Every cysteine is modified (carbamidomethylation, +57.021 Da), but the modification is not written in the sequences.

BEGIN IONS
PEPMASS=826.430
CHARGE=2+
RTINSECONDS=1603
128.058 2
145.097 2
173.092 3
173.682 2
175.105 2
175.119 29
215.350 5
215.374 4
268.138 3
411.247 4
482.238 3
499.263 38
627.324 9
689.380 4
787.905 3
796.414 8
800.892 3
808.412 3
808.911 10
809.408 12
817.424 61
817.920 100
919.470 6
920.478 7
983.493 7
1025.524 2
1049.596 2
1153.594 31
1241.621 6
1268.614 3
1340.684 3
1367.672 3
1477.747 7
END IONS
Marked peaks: 817.920 precursor-NH3 2+, 817.424 precursor-H2O 2+, 499.263 b4, 1153.594 y11, 175.119 y1, 627.324 y5, 983.493 y9, 1477.747 b14, 1241.621 b12, 411.247 y3, 1367.672 y13, 268.138 b2-NH3, 1340.684 b13, 1268.614 y12, 482.238 b4-NH3, 1025.524 b10
First choice: QRVDGLGVAESEVHR [99%]
Modified residues: none
Monoisotopic mass: 1650.8438 Da
Share of listed intensity explained: 80%
Bond coverage: 8 of 14
From protein: Protein translocase subunit SecD (secD, Q0RNU3)
Position in protein: 78-92
Organism: Frankia alni
Neutral mass: 1650.845 Da

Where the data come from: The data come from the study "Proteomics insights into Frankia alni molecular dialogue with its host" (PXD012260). The sample was obtained from Frankia alni ACN14a. Conditions of this sample: strain: ACN14a. The peptides result from digestion with trypsin. Instrument = Q Exactive.